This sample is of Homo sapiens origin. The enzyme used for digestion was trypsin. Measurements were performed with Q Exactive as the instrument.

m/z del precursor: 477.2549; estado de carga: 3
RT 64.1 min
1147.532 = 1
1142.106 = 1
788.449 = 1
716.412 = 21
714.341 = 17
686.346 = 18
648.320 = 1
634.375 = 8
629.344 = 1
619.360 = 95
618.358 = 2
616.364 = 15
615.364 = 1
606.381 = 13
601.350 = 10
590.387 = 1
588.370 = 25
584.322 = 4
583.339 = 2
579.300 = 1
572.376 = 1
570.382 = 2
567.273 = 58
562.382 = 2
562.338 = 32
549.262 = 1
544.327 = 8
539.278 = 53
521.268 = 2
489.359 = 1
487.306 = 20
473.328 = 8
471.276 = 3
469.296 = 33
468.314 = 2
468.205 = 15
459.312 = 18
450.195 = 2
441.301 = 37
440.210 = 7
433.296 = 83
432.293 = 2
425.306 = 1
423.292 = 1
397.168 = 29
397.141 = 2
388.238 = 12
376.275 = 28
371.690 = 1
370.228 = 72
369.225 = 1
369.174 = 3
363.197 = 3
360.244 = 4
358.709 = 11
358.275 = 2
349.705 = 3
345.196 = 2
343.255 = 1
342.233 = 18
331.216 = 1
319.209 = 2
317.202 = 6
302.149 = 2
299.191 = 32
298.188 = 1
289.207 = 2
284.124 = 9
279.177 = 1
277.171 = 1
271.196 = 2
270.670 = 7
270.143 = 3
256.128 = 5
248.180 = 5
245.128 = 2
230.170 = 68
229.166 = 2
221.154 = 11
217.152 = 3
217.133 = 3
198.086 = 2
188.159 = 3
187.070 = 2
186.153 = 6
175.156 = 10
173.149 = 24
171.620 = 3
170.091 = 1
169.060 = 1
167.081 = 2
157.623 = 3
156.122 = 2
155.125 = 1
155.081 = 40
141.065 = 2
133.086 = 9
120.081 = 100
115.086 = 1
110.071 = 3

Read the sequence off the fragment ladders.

From precursor m/z 477.2549 and charge 3+, the neutral mass comes to 1428.743 Da.

y series, read from the C-terminus, starting from water plus a proton (19.018):
y1 376.275: +357.257 = K(+229.16)
y2 433.296: +57.021 = G
y3 562.338: +129.042 = E
y4 619.360: +57.022 = G
y5 716.412: +97.052 = P
Delta mass, final y ion to intact peptide (MH+): 713.34 = a stretch that the mass alone does not identify

b fragments, read from the N-terminus, starting with one proton (1.007):
b1 397.168: +396.161 = S(+79.97) with the terminal +229.16
b2 468.205: +71.037 = A
b3 567.273: +99.068 = V
b4 714.341: +147.068 = F

Peptide matched to the spectrum: [+229.1629]-S[+79.9663]AVFPGEGK[+229.1629], computed mass 1428.742 Da.

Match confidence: 0.99
Peak assignments:
y1 +K[+229.1629]	376.275
y2 +G	433.296
y2^2	217.152
y3 +E	562.338
y4 +G	619.360
y5 +P	716.412
y5^2	358.709
b1 +[+229.1629]-S[+79.9663]	397.168
b2 +A	468.205
b3 +V	567.273
b4 +F	714.341
y3-H2O	544.327
y4-H2O	601.350
y5-H2O^2	349.705
b2-H3PO4	370.228
b2-H2O	450.195
b3-H3PO4	469.296
b3-H2O	549.262
b4-H3PO4	616.364
a1	369.174
a2	440.210
a3	539.278
a4	686.346
int(PG)	155.081
int(GE-H2O)	169.060
int(GE)	187.070
int(FP-CO)	217.133
int(FP)	245.128
int(PGE)	284.124
int(FPG)	302.149
imm F	120.081
whole tag	230.170